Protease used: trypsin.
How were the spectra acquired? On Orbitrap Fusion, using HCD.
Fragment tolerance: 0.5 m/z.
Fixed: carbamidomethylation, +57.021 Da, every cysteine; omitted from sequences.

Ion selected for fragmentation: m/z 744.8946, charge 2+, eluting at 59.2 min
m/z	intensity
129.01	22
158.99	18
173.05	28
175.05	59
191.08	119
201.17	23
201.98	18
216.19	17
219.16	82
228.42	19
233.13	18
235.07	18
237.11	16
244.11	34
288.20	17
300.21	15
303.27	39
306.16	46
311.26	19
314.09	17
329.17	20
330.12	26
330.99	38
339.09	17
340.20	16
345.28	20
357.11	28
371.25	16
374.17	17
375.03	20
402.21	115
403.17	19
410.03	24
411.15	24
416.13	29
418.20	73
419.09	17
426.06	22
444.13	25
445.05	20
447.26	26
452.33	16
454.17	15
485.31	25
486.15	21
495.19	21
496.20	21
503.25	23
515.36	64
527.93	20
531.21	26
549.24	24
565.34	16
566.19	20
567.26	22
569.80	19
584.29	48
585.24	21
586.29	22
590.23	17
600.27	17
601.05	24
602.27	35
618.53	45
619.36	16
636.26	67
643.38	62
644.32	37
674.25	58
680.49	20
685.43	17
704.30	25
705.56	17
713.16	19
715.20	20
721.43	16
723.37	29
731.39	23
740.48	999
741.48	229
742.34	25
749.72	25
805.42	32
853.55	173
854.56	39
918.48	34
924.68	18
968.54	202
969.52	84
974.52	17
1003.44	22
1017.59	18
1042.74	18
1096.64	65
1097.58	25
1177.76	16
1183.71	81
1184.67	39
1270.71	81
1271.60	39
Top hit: AFSSQDLPGAIGGIR (confidence 99%)
Monoisotopic mass: 1487.7732 Da; Matched intensity: 62%; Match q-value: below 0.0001; Measured neutral mass: 1487.775 Da
Peak labels:
| m/z | ion |
|---|---|
| 740.48 | y8 |
| 741.48 | y8 isotope |
| 968.54 | y10 |
| 853.55 | y9 |
| 191.08 | a2 |
| 402.21 | y4 |
| 969.52 | y10 isotope |
| 219.16 | b2 |
| 1270.71 | y13 |
| 1183.71 | y12 |
| 636.26 | b6 |
| 1096.64 | y11 |
| 515.36 | y5 |
| 643.38 | y7 |
| 175.05 | y1 |
| 306.16 | b3 |
| 1271.60 | y13 isotope |
| 854.56 | y9 isotope |
| 723.37 | y8-NH3 |
| 1097.58 | y11 isotope |
| 201.17 | b2-H2O |
| 731.39 | b7-H2O |
| 503.25 | b5-H2O |
| 586.29 | y6 |
| 345.28 | y3 |
| 403.17 | y4 isotope |
| 974.52 | b10 |